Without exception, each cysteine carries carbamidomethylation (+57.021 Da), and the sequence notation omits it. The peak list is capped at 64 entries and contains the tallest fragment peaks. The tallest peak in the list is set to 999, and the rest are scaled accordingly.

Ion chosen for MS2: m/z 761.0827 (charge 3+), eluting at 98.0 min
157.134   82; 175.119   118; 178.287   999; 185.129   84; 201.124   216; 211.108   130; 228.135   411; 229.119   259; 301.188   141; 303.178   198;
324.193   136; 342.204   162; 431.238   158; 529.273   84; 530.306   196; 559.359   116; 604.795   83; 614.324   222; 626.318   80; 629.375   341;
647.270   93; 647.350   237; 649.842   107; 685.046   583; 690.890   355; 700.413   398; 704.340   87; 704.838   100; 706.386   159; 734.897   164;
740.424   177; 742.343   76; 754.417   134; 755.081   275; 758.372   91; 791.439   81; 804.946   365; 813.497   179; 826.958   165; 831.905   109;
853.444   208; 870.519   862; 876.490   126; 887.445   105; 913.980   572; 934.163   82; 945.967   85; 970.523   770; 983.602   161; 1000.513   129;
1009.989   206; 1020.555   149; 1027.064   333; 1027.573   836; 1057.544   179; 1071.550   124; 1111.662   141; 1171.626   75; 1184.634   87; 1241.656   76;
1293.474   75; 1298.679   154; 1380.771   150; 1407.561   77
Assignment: EVILW(diox)EVPLLAVISEM(ox)VHR
Posterior probability: 0.90
Mass error: +3.3 ppm
Cleavages seen: 9 of 18
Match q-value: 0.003
Measured neutral mass: 2280.226 Da
Order not shown by the fragments: E1-V2, P8-L10, A11-V12, I13-H18
Fragment assignments: {"175.119": "y(1)", "201.124": "a(2)", "211.108": "b(2)-H2O", "229.119": "b(2)", "324.193": "b(3)-H2O", "342.204": "b(3)", "529.273": "y(9)^2", "647.350": "y(16)^3", "685.046": "y(17)^3", "690.890": "y(12)^2", "740.424": "y(13)^2", "755.081": "precursor-H2O^3", "804.946": "y(14)^2", "887.445": "y(7)", "913.980": "y(15)^2", "970.523": "y(16)^2", "1027.064": "y(17)^2", "1057.544": "y(9)", "1380.771": "y(12)"}

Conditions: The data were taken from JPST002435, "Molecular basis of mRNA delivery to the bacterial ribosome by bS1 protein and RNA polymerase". The sample derives from Escherichia coli. Digested with trypsin. Measured on Orbitrap Fusion Lumos (HCD).